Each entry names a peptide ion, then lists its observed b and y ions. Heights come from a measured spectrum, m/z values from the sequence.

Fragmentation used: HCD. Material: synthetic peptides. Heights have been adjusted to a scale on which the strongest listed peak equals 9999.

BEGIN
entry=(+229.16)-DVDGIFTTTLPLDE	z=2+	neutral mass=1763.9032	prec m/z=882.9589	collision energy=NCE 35
| Mass | Height | Ion |
| --- | --- | --- |
| 148.060 | 600 | y1 |
| 263.087 | 2199 | y2 |
| 345.197 | 1000 | b1 |
| 376.171 | 1100 | y3 |
| 444.266 | 900 | b2 |
| 473.224 | 9701 | y4 |
| 559.292 | 4399 | b3 |
| 586.308 | 600 | y5 |
| 616.314 | 3300 | b4 |
| 729.398 | 9999 | b5 |
| 876.466 | 5000 | b6 |
| 977.514 | 1800 | b7 |
| 1078.562 | 1000 | b8 |
| 1179.609 | 1200 | b9 |
| 1292.694 | 400 | b10 |
END

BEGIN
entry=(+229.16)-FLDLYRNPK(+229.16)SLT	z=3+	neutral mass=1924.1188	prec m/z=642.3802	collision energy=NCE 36
| Mass | Height | Ion |
| --- | --- | --- |
| 120.066 | 200 | y1 |
| 377.239 | 1400 | b1 |
| 387.750 | 100 | y5(2+) |
| 490.323 | 900 | b2 |
| 519.303 | 2099 | b6(2+) |
| 522.822 | 400 | y7(2+) |
| 576.324 | 1100 | b7(2+) |
| 604.353 | 800 | y8(2+) |
| 605.350 | 8598 | b3 |
| 660.896 | 9999 | y9(2+) |
| 677.440 | 300 | y4 |
| 718.434 | 3100 | b4 |
| 774.492 | 2099 | y5 |
| 774.951 | 900 | y11(2+) |
| 881.497 | 600 | b5 |
| 888.535 | 1000 | y6 |
| 1037.598 | 200 | b6 |
END

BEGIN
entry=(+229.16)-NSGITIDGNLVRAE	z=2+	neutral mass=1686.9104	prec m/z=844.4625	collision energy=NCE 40
| Mass | Height | Ion |
| --- | --- | --- |
| 148.060 | 300 | y1 |
| 219.098 | 300 | y2 |
| 344.213 | 2600 | b1 |
| 375.199 | 800 | y3 |
| 431.245 | 1200 | b2 |
| 474.267 | 500 | y4 |
| 488.267 | 2600 | b3 |
| 587.351 | 400 | y5 |
| 601.351 | 2500 | b4 |
| 701.394 | 300 | y6 |
| 702.398 | 2300 | b5 |
| 735.417 | 600 | b12(2+) |
| 758.416 | 9999 | y7 |
| 770.936 | 100 | b13(2+) |
| 815.482 | 900 | b6 |
| 873.442 | 900 | y8 |
| 930.509 | 1899 | b7 |
| 986.527 | 400 | y9 |
| 987.531 | 600 | b8 |
| 1087.574 | 700 | y10 |
| 1101.574 | 1600 | b9 |
| 1200.658 | 200 | y11 |
| 1214.658 | 200 | b10 |
| 1257.680 | 300 | y12 |
| 1344.712 | 400 | y13 |
END

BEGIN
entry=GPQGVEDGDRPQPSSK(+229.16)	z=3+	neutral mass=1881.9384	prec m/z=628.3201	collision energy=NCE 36
| Mass | Height | Ion |
| --- | --- | --- |
| 155.081 | 1700 | b2 |
| 283.140 | 1000 | b3 |
| 324.200 | 300 | y4(2+) |
| 340.162 | 500 | b4 |
| 463.308 | 400 | y2 |
| 514.806 | 1600 | y7(2+) |
| 572.320 | 400 | y8(2+) |
| 600.830 | 6801 | y9(2+) |
| 647.393 | 1999 | y4 |
| 658.344 | 3401 | y10(2+) |
| 722.865 | 7699 | y11(2+) |
| 772.399 | 2199 | y12(2+) |
| 800.910 | 9999 | y13(2+) |
| 864.939 | 2700 | y14(2+) |
| 872.504 | 1100 | y6 |
| 1444.723 | 300 | y11 |
END

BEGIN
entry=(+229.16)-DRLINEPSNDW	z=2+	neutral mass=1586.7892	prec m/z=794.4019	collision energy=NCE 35
| Mass | Height | Ion |
| --- | --- | --- |
| 205.097 | 1100 | y1 |
| 320.124 | 1300 | y2 |
| 345.197 | 1600 | b1 |
| 421.258 | 1200 | b5(2+) |
| 434.167 | 200 | y3 |
| 485.780 | 4599 | b6(2+) |
| 501.298 | 800 | b2 |
| 521.199 | 100 | y4 |
| 534.306 | 2199 | b7(2+) |
| 577.822 | 1200 | b8(2+) |
| 614.382 | 300 | b3 |
| 618.252 | 1999 | y5 |
| 634.843 | 1899 | b9(2+) |
| 692.357 | 9999 | b10(2+) |
| 727.466 | 700 | b4 |
| 841.509 | 900 | b5 |
| 970.552 | 1999 | b6 |
| 1154.637 | 300 | b8 |
| 1243.607 | 300 | y10 |
| 1268.680 | 300 | b9 |
| 1383.707 | 400 | b10 |
END

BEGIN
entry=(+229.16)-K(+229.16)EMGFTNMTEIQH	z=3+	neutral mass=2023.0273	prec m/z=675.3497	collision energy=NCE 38
| Mass | Height | Ion |
| --- | --- | --- |
| 156.077 | 9999 | y1 |
| 284.135 | 400 | y2 |
| 294.218 | 400 | b1(2+) |
| 358.739 | 1200 | b2(2+) |
| 397.219 | 200 | y3 |
| 424.259 | 500 | b3(2+) |
| 452.770 | 1200 | b4(2+) |
| 526.304 | 1700 | b5(2+) |
| 576.828 | 2700 | b6(2+) |
| 587.428 | 800 | b1 |
| 633.849 | 9999 | b7(2+) |
| 699.370 | 2700 | b8(2+) |
| 716.471 | 500 | b2 |
| 749.894 | 1700 | b9(2+) |
| 814.415 | 1800 | b10(2+) |
| 847.511 | 200 | b3 |
| 870.957 | 200 | b11(2+) |
| 904.533 | 400 | b4 |
| 1051.601 | 400 | b5 |
| 1152.649 | 300 | b6 |
| 1266.692 | 600 | b7 |
END

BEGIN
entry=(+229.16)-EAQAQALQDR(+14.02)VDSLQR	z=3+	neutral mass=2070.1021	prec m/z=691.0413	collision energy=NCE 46
| Mass | Height | Ion |
| --- | --- | --- |
| 175.119 | 9701 | y1 |
| 303.178 | 1100 | y2 |
| 359.213 | 5200 | b1 |
| 416.262 | 700 | y3 |
| 430.250 | 5200 | b2 |
| 444.257 | 1600 | y7(2+) |
| 503.294 | 9101 | y4 |
| 558.308 | 9999 | b3 |
| 618.321 | 2199 | y5 |
| 629.346 | 5898 | b4 |
| 717.389 | 1700 | y6 |
| 757.404 | 4399 | b5 |
| 784.915 | 1800 | b12(2+) |
| 821.437 | 200 | y14(2+) |
| 828.441 | 2500 | b6 |
| 941.525 | 600 | b7 |
| 1069.584 | 200 | b8 |
| 1184.611 | 300 | b9 |
END

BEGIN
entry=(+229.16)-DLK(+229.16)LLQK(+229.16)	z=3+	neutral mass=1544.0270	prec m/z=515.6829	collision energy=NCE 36
| Mass | Height | Ion |
| --- | --- | --- |
| 345.197 | 6293 | b1 |
| 376.276 | 4443 | y1 |
| 408.273 | 4443 | b3(2+) |
| 458.281 | 1482 | b2 |
| 464.815 | 5927 | b4(2+) |
| 504.334 | 7406 | y2 |
| 521.357 | 7406 | b5(2+) |
| 544.384 | 2593 | y5(2+) |
| 585.387 | 4074 | b6(2+) |
| 600.926 | 9999 | y6(2+) |
| 617.418 | 5185 | y3 |
| 730.502 | 3332 | y4 |
| 815.539 | 370 | b3 |
| 928.623 | 741 | b4 |
| 1041.707 | 741 | b5 |
| 1169.766 | 370 | b6 |
END

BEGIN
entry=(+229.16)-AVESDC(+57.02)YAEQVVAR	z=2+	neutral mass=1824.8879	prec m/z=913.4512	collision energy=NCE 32
| Mass | Height | Ion |
| --- | --- | --- |
| 175.119 | 5097 | y1 |
| 246.156 | 1400 | y2 |
| 301.207 | 8998 | b1 |
| 345.224 | 1300 | y3 |
| 400.276 | 6498 | b2 |
| 444.293 | 1100 | y4 |
| 529.318 | 6601 | b3 |
| 572.352 | 4799 | y5 |
| 616.350 | 1500 | b4 |
| 701.394 | 1100 | y6 |
| 731.377 | 8700 | b5 |
| 772.431 | 1600 | y7 |
| 891.408 | 3601 | b6 |
| 935.495 | 1300 | y8 |
| 1054.471 | 3401 | b7 |
| 1095.525 | 9999 | y9 |
| 1125.508 | 3701 | b8 |
| 1210.552 | 1899 | y10 |
| 1254.551 | 4599 | b9 |
| 1297.584 | 6000 | y11 |
| 1382.610 | 2500 | b10 |
| 1426.627 | 6098 | y12 |
| 1481.678 | 1800 | b11 |
| 1525.695 | 4899 | y13 |
| 1580.746 | 1300 | b12 |
| 1651.783 | 1999 | b13 |
END

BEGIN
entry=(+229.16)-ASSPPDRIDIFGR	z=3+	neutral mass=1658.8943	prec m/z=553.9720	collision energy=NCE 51
| Mass | Height | Ion |
| --- | --- | --- |
| 175.119 | 5698 | y1 |
| 232.140 | 1500 | y2 |
| 301.207 | 3899 | b1 |
| 379.209 | 1800 | y3 |
| 388.239 | 6298 | b2 |
| 438.756 | 600 | y7(2+) |
| 470.756 | 900 | b7(2+) |
| 475.271 | 9999 | b3 |
| 492.293 | 6000 | y4 |
| 527.298 | 100 | b8(2+) |
| 544.796 | 200 | y9(2+) |
| 584.812 | 2199 | b9(2+) |
| 593.322 | 200 | y10(2+) |
| 607.320 | 1800 | y5 |
| 720.404 | 1300 | y6 |
| 784.404 | 900 | b6 |
| 1168.616 | 100 | b9 |
END

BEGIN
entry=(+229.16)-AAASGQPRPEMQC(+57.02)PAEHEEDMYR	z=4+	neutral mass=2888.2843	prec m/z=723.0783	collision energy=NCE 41
| Mass | Height | Ion |
| --- | --- | --- |
| 175.119 | 8798 | y1 |
| 301.207 | 2900 | b1 |
| 338.182 | 900 | y2 |
| 372.244 | 1899 | b2 |
| 443.282 | 2300 | b3 |
| 469.223 | 8100 | y3 |
| 484.777 | 1600 | b8(2+) |
| 490.201 | 2800 | y7(2+) |
| 530.314 | 1600 | b4 |
| 584.250 | 3000 | y4 |
| 587.335 | 2400 | b5 |
| 597.825 | 8998 | b10(2+) |
| 663.345 | 6899 | b11(2+) |
| 715.394 | 3798 | b6 |
| 727.375 | 9999 | b12(2+) |
| 807.390 | 5400 | b13(2+) |
| 842.335 | 6601 | y6 |
| 855.916 | 900 | b14(2+) |
| 891.435 | 2199 | b15(2+) |
| 955.956 | 2700 | b16(2+) |
| 979.394 | 5800 | y7 |
| 1108.436 | 2300 | y8 |
| 1179.474 | 1600 | y9 |
| 1276.526 | 2400 | y10 |
END

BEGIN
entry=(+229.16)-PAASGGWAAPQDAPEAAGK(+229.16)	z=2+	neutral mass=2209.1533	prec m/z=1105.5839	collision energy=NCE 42
| Mass | Height | Ion |
| --- | --- | --- |
| 327.223 | 600 | b1 |
| 376.276 | 3798 | y1 |
| 398.260 | 9999 | b2 |
| 433.297 | 7597 | y2 |
| 469.297 | 6899 | b3 |
| 504.334 | 4399 | y3 |
| 556.329 | 3200 | b4 |
| 575.371 | 4299 | y4 |
| 613.351 | 2700 | b5 |
| 670.372 | 6601 | b6 |
| 704.414 | 600 | y5 |
| 801.467 | 6098 | y6 |
| 856.451 | 5800 | b7 |
| 872.504 | 3100 | y7 |
| 927.489 | 6098 | b8 |
| 987.531 | 700 | y8 |
| 998.526 | 3100 | b9 |
| 1115.589 | 100 | y9 |
| 1212.642 | 1300 | y10 |
| 1283.679 | 300 | y11 |
| 1338.664 | 700 | b12 |
| 1409.701 | 100 | b13 |
END

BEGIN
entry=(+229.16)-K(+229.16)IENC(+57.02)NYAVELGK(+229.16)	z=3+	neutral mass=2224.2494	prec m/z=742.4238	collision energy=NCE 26
| Mass | Height | Ion |
| --- | --- | --- |
| 294.218 | 100 | b1(2+) |
| 350.760 | 200 | b2(2+) |
| 376.276 | 600 | y1 |
| 415.281 | 700 | b3(2+) |
| 433.297 | 4499 | y2 |
| 472.302 | 300 | b4(2+) |
| 546.381 | 3000 | y3 |
| 552.318 | 700 | b5(2+) |
| 587.428 | 200 | b1 |
| 609.339 | 3401 | b6(2+) |
| 675.424 | 4899 | y4 |
| 690.871 | 6201 | b7(2+) |
| 726.389 | 9999 | b8(2+) |
| 774.492 | 3501 | y5 |
| 775.924 | 6498 | b9(2+) |
| 829.555 | 100 | b3 |
| 840.445 | 5898 | b10(2+) |
| 845.529 | 2500 | y6 |
| 896.987 | 2500 | b11(2+) |
| 925.498 | 400 | b12(2+) |
| 943.598 | 200 | b4 |
| 1008.593 | 600 | y7 |
| 1103.628 | 100 | b5 |
| 1122.636 | 300 | y8 |
| 1217.671 | 300 | b6 |
| 1380.735 | 200 | b7 |
| 1396.709 | 200 | y10 |
| 1451.772 | 200 | b8 |
| 1550.840 | 100 | b9 |
END

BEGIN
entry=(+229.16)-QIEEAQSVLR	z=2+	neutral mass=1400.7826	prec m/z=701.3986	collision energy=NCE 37
| Mass | Height | Ion |
| --- | --- | --- |
| 175.119 | 9999 | y1 |
| 288.203 | 1200 | y2 |
| 358.229 | 9501 | b1 |
| 387.271 | 800 | y3 |
| 471.313 | 3401 | b2 |
| 474.303 | 1200 | y4 |
| 600.355 | 4699 | b3 |
| 602.362 | 800 | y5 |
| 673.399 | 5200 | y6 |
| 729.398 | 7900 | b4 |
| 800.435 | 5600 | b5 |
| 802.442 | 3601 | y7 |
| 928.494 | 3300 | b6 |
| 931.484 | 3999 | y8 |
| 1015.526 | 3798 | b7 |
| 1044.568 | 5800 | y9 |
| 1114.594 | 900 | b8 |
END